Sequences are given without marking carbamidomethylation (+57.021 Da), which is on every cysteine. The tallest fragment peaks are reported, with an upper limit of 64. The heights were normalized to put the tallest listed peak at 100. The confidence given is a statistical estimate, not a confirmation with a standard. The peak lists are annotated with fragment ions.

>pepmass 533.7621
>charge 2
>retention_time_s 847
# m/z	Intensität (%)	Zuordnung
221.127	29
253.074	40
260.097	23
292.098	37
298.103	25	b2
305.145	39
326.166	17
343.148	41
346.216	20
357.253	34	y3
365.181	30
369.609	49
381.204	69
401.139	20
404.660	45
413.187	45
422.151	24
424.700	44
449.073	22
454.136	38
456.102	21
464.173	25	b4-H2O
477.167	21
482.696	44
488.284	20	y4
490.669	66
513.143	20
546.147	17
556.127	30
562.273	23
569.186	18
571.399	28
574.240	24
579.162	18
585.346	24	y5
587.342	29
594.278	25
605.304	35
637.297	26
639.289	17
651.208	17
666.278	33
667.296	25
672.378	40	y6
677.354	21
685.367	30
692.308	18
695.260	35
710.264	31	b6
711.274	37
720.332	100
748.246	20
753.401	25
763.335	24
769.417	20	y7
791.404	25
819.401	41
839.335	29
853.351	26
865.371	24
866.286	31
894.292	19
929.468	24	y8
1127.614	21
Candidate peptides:
#1 HCPSPMPLK 0.90
Modified residues: only the fixed ones | Formula: C46H75N13O12S2 | Calculated mass: 1065.5100 Da | Precursor error: -0.3 ppm | Matched intensity: 13% | Bonds covered: 6 of 8 | Source protein: Zona pellucida protein AX 1 (LOC109113634, A0A8C2CWQ3)

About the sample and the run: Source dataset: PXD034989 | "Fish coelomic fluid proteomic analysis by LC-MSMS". The protein sample was treated with trypsin for digestion. The peptides were measured on timsTOF Pro.